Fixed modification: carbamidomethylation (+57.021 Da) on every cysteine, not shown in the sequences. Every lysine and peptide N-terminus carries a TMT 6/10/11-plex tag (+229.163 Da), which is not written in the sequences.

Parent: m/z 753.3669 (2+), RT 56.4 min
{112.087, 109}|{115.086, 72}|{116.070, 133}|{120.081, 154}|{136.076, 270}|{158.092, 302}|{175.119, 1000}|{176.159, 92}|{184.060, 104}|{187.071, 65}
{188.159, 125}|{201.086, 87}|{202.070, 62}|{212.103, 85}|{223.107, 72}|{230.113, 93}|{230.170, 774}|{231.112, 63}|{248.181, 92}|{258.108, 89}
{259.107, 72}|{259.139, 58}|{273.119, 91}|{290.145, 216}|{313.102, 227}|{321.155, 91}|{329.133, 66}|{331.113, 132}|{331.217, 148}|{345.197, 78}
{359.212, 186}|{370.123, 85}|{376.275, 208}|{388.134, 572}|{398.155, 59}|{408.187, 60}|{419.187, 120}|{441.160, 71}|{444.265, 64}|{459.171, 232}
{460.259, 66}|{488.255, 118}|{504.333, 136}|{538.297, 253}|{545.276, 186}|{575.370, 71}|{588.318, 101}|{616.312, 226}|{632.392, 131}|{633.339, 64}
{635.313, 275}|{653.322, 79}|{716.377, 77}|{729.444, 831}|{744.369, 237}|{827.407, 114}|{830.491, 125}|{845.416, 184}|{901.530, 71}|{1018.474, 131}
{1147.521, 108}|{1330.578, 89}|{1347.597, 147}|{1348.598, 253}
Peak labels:
112.087: imm. R-NH3
158.092: y(1)-NH3
175.119: y(1)
230.170: tag ion
258.108: int EGA
273.119: y(2)-NH3
290.145: y(2)
331.217: a(1)
359.212: b(1)
419.187: y(3)
460.259: a(2)
488.255: b(2)
545.276: b(3)
588.318: a(4)
616.312: b(4)
716.377: a(5)
744.369: b(5)
827.407: b(6)-H2O
845.416: b(6)
1018.474: y(9)
1147.521: y(10)
Leading candidate: EEGAQTLEEDR, probability 0.99
Mods: only the fixed ones; Backbone bonds with an ion: 9 of 10; Organism: Homo sapiens

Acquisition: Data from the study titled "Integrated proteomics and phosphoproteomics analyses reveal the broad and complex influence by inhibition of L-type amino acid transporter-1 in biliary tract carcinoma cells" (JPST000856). The sample material stems from Homo sapiens. Experimental condition: strain: KKU-213; material: biliary tract cancer cells; extract: whole proteome. Digestion: trypsin. Data were collected on Q Exactive.